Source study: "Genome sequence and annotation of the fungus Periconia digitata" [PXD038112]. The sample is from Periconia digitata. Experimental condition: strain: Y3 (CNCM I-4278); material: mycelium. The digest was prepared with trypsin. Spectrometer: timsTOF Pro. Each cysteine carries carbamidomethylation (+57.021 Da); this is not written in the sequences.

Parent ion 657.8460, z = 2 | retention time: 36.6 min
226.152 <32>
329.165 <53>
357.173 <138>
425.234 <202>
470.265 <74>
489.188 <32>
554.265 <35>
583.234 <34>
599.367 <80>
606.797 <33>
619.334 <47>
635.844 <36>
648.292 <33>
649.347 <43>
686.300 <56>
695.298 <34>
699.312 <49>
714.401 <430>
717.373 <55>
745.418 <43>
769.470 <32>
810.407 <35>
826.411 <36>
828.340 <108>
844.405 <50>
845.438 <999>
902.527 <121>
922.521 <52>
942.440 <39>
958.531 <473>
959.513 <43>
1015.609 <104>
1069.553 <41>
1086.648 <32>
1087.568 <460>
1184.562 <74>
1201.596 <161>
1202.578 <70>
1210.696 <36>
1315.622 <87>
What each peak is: 226.152 (y2-H2O) | 357.173 (b3) | 470.265 (b4) | 599.367 (y5) | 649.347 (precursor-NH3^2) | 699.312 (b6-NH3) | 714.401 (y6) | 828.340 (b7-NH3) | 845.438 (y7) | 958.531 (y8) | 1069.553 (y9-H2O) | 1087.568 (y9) | 1201.596 (y10)
Possible sequences:
- LNELMDELLPK - very strong, 99%
Mods: none; Molecular formula: C58H99N13O19S; Calculated monoisotopic mass: 1313.6901 Da; Precursor mass error: -9.6 ppm; Cleavages seen: 6 of 10; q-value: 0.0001; Species: Periconia digitata; Neutral mass: 1313.677 Da